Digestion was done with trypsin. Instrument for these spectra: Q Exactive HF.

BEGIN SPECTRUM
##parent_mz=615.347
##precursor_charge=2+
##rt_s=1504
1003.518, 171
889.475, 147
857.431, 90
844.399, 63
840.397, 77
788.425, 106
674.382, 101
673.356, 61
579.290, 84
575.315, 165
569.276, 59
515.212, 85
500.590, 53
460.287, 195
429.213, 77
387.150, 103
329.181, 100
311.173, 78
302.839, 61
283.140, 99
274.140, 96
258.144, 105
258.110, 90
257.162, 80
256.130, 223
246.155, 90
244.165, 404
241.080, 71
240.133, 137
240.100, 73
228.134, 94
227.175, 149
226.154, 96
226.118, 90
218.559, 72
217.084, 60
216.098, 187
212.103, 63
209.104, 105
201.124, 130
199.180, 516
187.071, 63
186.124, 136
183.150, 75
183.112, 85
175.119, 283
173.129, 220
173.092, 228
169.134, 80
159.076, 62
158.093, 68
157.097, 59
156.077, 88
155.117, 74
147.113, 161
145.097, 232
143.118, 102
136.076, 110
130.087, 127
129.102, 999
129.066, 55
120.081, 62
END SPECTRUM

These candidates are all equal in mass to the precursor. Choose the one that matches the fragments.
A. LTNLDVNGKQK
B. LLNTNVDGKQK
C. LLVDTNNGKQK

LLNTNVDGKQK, option B.

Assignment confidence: very high, 99%
Identified fragments: {"y1 +K": 147.113, "y4 +GKQ": 460.287, "y5 +D": 575.315, "y6 +V": 674.382, "y7 +N": 788.425, "y8 +T": 889.475, "y9 +N": 1003.518, "b2 +LL": 227.175, "y1-H2O": 129.102, "y1-NH3": 130.087, "y2-H2O": 257.162, "y2-NH3": 258.144, "y6-NH3++": 329.181, "a2": 199.180}